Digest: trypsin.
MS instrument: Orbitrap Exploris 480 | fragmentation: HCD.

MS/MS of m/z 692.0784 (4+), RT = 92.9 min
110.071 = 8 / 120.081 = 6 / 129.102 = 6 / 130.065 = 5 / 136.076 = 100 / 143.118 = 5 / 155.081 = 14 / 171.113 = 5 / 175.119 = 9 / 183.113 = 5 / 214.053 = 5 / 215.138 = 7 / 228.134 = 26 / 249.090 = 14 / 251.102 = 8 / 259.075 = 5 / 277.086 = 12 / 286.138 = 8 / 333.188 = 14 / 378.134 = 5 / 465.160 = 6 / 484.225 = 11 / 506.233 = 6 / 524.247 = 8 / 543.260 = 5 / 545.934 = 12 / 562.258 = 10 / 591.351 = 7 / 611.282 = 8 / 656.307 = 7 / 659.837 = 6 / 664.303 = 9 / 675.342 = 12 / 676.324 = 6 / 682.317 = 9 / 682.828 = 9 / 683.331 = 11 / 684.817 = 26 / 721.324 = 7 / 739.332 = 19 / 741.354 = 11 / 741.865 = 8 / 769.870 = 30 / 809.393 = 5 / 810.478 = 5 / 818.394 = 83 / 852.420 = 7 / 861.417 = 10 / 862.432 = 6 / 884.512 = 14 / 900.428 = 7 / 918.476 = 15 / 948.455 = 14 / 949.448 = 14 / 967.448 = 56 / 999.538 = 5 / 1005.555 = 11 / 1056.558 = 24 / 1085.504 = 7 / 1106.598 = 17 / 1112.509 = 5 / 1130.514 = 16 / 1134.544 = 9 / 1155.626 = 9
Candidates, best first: {"EGHSISAGLDYPGIGPEHSWLNDTGR": "very high"}
Mass error: +0.1 ppm; Explained intensity: 69%; Bond coverage: 18 of 25; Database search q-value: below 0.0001; Precursor neutral mass: 2764.284 Da; Residues the ladder does not order: E1-I5, P16-E17, N22-D23, T24-G25
What each peak is: 175.12 [y1] | 333.19 [y3] | 562.26 [y5] | 675.34 [y6] | 861.42 [y7] | 948.46 [y8] | 1085.50 [y9] | 543.26 [y9++] | 656.31 [y11++] | 684.82 [y12++] | 741.35 [y13++] | 769.87 [y14++] | 818.39 [y15++] | 545.93 [y15+++] | 676.32 [y18+++] | 524.25 [b5] | 611.28 [b6] | 682.32 [b7] | 739.33 [b8] | 852.42 [b9] | 967.45 [b10] | 484.23 [b10++] | 1130.51 [b11] | 809.39 [y15-H2O++] | 506.23 [b5-H2O] | 664.30 [b7-H2O] | 721.32 [b8-H2O] | 949.45 [b10-H2O] | 1112.51 [b11-H2O] | 900.43 [b18-H2O++] | 143.12 [internal-GL-CO] | 155.08 [internal-PG] | 171.11 [internal-GL] | 286.14 [internal-GLD] | 110.07 [Imm-H] | 136.08 [Imm-Y]
Probably mixed in: GAVVGDPVLEEIGK [z=2] - 228.13 [b3] | 884.51 [y8] | 999.54 [y9] | 1056.56 [y10] | 1155.63 [y11]